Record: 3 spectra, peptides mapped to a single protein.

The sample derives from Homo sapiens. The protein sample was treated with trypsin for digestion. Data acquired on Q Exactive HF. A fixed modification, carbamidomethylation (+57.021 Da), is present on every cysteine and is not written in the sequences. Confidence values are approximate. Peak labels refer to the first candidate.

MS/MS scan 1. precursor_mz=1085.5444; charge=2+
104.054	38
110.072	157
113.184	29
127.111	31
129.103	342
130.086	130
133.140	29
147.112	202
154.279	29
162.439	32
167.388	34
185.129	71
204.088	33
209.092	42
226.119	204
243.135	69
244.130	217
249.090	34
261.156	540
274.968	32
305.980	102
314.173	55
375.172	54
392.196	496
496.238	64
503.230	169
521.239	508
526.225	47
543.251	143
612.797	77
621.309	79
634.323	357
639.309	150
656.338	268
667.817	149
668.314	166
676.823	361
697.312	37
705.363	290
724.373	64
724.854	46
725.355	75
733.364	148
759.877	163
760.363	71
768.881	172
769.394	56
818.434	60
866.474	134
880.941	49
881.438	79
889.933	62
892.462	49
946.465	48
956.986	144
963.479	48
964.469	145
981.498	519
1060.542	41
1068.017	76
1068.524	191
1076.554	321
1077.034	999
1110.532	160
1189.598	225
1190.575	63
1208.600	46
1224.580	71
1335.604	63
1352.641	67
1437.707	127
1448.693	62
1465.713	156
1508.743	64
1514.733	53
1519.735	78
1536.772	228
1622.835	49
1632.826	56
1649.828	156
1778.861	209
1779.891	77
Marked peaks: 104.054 imm M, 129.103 y1-18, 130.086 y1-17, 147.112 y1, 185.129 internal LA, 243.135 internal LE, 244.130 y2-17, 261.156 y2, 375.172 y3-17, 392.196 y3, 503.230 y4-18, 521.239 y4, 526.225 b4-17, 543.251 b4, 612.797 b10^2+, 634.323 y5, 639.309 b5-17, 656.338 b5, 667.817 b11-18^2+, 668.314 b11-17^2+, 676.823 b11^2+, 697.312 internal PIDENQ, 705.363 y6, 724.373 b12-18^2+, 724.854 b12-17^2+, 725.355 b12-17^2+ M+1, 733.364 b12^2+, 759.877 b13-18^2+, 760.363 b13-17^2+, 768.881 b13^2+, 818.434 y7, 866.474 b7, 880.941 b15-18^2+, 881.438 b15-17^2+, 889.933 b15^2+, 892.462 y15^2+, 946.465 b16-18^2+, 956.986 y16^2+, 963.479 b8-18, 964.469 b8-17, 981.498 b8, 1060.542 y9, 1076.554 precursor-18^2+, 1077.034 precursor-17^2+, 1110.532 b9, 1189.598 y10, 1224.580 b10, 1335.604 b11-17, 1352.641 b11, 1448.693 b12-17, 1465.713 b12, 1514.733 y13, 1519.735 b13-17, 1536.772 b13, 1632.826 b14-17, 1649.828 b14, 1778.861 b15
Plausible peptides:
1. QEERLPIDENQLALEMNK - confident

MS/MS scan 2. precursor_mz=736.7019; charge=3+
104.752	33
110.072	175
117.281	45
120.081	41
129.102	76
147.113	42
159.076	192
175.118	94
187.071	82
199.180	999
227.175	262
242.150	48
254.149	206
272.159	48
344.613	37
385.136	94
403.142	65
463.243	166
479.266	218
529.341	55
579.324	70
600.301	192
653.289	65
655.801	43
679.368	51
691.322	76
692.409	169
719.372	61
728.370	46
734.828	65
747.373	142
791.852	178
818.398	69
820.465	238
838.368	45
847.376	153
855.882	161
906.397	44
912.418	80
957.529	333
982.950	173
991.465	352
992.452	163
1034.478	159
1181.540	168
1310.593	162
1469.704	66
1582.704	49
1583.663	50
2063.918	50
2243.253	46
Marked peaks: 110.072 imm H, 120.081 imm F, 129.102 y1-18, 147.113 y1, 159.076 internal GT, 199.180 a2, 227.175 b2, 242.150 internal LQ, 254.149 internal IGT-18, 272.159 internal IGT, 463.243 y3, 600.301 y4, 655.801 y10^2+, 691.322 y11^2+, 734.828 y12^2+, 747.373 y5, 791.852 y13^2+, 818.398 y6, 847.376 y14-17^2+, 855.882 y14^2+, 912.418 y15^2+, 982.950 y17-17^2+, 991.465 y17^2+, 1034.478 y8, 1181.540 y9, 1310.593 y10, 1582.704 y13
Plausible peptides:
1. IIGTLQNSAEFSEAFHCRK - confident
Looks chimeric with: DAESIHQYLLQR, 2+, precursor 736.88. Ions: 175.118 y1, 187.071 b2, 403.142 b4, 529.341 y4, 653.289 b6, 692.409 y5, 820.465 y6, 957.529 y7

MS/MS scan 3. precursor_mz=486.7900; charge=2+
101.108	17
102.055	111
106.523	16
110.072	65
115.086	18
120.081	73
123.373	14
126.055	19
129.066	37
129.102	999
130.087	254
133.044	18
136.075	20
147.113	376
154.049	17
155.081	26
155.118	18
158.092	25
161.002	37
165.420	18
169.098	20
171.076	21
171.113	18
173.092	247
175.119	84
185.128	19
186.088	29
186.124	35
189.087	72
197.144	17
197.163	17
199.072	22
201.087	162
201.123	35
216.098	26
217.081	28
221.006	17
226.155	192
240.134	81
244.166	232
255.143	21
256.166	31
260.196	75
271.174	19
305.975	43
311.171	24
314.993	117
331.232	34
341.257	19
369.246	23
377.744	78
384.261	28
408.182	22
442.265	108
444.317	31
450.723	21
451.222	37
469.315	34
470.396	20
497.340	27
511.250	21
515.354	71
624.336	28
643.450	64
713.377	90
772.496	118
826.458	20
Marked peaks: 101.108 imm K, 102.055 imm E, 129.102 y1-18, 130.087 y1-17, 147.113 y1, 173.092 a2, 201.087 b2, 256.166 internal ALA, 260.196 y2, 331.232 y3, 369.246 internal ALAI, 377.744 y7-18^2+, 384.261 internal KALA, 442.265 y8-18^2+, 444.317 y4, 511.250 b5-18, 515.354 y5, 624.336 b6-18, 643.450 y6, 713.377 b7, 772.496 y7, 826.458 b8
Plausible peptides:
1. AEEKALAIK - confident

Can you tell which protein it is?
Neprilysin (MME, P08473).

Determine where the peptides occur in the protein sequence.
QEERLPIDENQLALEMNK (258-275), AEEKALAIK (469-477), IIGTLQNSAEFSEAFHCRK (719-737).

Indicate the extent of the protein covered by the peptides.
The peptides cover 46 of the 750 residues, i.e. 6%.